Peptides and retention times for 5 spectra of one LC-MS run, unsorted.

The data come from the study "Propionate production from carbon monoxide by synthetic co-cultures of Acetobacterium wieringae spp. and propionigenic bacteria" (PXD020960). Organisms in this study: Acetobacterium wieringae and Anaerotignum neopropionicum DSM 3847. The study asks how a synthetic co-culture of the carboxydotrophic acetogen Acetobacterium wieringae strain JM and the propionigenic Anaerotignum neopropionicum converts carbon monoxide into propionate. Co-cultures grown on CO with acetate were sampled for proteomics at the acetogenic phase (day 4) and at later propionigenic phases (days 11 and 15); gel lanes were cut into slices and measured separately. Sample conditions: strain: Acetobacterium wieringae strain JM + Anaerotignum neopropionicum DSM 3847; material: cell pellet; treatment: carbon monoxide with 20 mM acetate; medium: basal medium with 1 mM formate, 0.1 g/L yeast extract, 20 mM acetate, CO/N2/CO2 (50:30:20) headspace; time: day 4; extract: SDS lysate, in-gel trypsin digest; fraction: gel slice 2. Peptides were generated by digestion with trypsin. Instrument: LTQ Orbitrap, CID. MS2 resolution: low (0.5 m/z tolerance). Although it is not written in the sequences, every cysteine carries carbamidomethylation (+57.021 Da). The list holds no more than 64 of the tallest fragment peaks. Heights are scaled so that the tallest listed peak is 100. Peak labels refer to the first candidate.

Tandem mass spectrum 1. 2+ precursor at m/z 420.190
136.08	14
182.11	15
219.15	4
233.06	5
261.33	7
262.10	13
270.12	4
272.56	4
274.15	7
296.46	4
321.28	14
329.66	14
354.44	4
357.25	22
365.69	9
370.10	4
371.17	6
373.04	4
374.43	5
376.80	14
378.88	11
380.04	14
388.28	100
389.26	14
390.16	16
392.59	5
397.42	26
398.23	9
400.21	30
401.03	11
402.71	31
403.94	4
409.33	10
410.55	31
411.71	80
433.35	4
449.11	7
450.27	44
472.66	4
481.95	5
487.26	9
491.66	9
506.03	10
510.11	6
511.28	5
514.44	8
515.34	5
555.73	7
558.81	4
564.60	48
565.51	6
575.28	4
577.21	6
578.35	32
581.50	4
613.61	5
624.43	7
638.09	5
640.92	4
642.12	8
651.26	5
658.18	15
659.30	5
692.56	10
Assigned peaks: 182.11 y1 +Y | 450.27 y4 +PGN | 578.35 y5 +K | 262.10 b2 +M(+15.99)N | 390.16 b3 +K | 487.26 b4 +P | 658.18 b6 +GN | 329.66 b6++ | 136.08 imm. Y | 659.30 b6 isotope
Possible identities: {"M(+15.99)NKPGNY": 0.99}
Retention time: 8.6 min

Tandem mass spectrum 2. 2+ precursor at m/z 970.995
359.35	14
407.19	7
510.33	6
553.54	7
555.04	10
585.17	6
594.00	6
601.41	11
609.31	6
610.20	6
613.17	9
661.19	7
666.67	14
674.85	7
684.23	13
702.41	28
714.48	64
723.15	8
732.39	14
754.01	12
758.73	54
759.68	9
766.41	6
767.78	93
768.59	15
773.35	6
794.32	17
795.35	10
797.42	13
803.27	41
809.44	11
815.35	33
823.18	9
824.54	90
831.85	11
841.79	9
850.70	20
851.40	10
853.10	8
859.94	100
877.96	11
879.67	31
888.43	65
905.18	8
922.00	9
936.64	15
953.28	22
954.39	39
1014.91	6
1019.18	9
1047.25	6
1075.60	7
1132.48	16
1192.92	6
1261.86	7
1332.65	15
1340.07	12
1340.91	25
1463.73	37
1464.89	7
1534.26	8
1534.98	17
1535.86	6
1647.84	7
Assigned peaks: 407.19 y4 | 609.31 y6 +MA | 809.44 y8 +EA | 1340.91 y13 | 877.96 y17++ | 601.41 b6 | 510.33 b10++ | 1132.48 b11 +I | 1261.86 b12 +E | 1332.65 b13 +A | 1463.73 b14 +M | 732.39 b14++ | 1534.98 b15 +A | 767.78 b15++ | 1647.84 b16 +I | 824.54 b16++ | 859.94 b17++ +A | 888.43 b9-H2O or b18++ | 1464.89 b14 isotope | 1535.86 b15 isotope
Possible identities: {"SVLEGDPHALIEAMAIAGF": 0.99}
Retention time: 57.2 min

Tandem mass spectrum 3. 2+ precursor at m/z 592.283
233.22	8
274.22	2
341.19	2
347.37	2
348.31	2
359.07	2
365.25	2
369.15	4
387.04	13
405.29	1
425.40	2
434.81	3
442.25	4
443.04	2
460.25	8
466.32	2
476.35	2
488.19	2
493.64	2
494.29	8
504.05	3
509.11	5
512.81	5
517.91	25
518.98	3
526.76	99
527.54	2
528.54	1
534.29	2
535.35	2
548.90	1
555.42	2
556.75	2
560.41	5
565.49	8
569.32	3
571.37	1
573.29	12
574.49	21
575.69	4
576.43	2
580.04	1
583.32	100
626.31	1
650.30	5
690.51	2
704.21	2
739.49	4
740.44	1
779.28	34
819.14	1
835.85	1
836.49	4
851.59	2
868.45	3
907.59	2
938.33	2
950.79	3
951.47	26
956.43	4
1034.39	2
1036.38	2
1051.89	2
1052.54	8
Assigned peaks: 233.22 y2 +TL | 690.51 y7 | 956.43 y9 +HE | 494.29 b4 | 650.30 b6 +VG | 779.28 b7 +E | 836.49 b8 +G | 951.47 b9 +D | 1052.54 b10 +T | 526.76 b10++ | 573.29 y6-H2O | 576.43 b5-NH3 | 517.91 b10-H2O++ | 583.32 p-H2O++
Possible identities: {"NLHEVGEGDTL": 0.99}
Retention time: 19.4 min

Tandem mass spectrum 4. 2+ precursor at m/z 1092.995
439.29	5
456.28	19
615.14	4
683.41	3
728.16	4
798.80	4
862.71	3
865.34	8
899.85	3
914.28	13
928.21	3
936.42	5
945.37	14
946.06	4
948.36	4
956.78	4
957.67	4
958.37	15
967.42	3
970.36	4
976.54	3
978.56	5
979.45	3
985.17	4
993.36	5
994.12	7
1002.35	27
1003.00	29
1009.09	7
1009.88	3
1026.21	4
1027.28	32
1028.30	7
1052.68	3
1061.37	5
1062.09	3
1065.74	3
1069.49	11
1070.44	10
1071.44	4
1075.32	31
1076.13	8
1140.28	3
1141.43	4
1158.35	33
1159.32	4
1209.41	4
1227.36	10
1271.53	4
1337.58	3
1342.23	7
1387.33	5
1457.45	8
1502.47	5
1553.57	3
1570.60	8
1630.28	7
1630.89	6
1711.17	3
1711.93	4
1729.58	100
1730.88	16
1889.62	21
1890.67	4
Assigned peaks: 456.28 y3 +CNY | 958.37 y7 | 1158.35 y9 +AE | 1271.53 y10 +I | 1457.45 y12 +DA | 1570.60 y13 +I | 928.21 y16++ +DAV | 615.14 b6 | 728.16 b7 +I | 914.28 b9 +DA | 1027.28 b10 +I | 1227.36 b12 +AE | 1387.33 b13 +C | 1502.47 b14 +D | 1729.58 b16 +KV | 1889.62 b17 +C | 945.37 b17++ | 1002.35 b18++ +N | 1140.28 y9-H2O | 1553.57 y13-NH3 | 1209.41 b12-H2O | 1028.30 b10 isotope | 1159.32 y9 isotope | 1890.67 b17 isotope
Possible identities: {"DLTDAVIDAIAECDKVCNY": 0.99}
Retention time: 51.4 min

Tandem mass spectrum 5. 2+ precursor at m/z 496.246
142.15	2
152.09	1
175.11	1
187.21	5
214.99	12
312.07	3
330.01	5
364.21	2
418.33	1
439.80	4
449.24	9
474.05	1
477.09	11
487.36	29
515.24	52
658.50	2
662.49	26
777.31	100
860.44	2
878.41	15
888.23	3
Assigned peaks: 175.11 y1 +R | 418.33 y3 +NE | 515.24 y4 +P | 662.49 y5 +F | 777.31 y6 +D | 878.41 y7 +T | 439.80 y7++ | 214.99 b2 +IT | 330.01 b3 +D | 477.09 b4 +F | 860.44 y7-H2O | 312.07 b3-H2O | 187.21 a2 | 449.24 a4 | 487.36 p-H2O++
Possible identities: {"ITDFPNER": 0.99}
Retention time: 16.4 min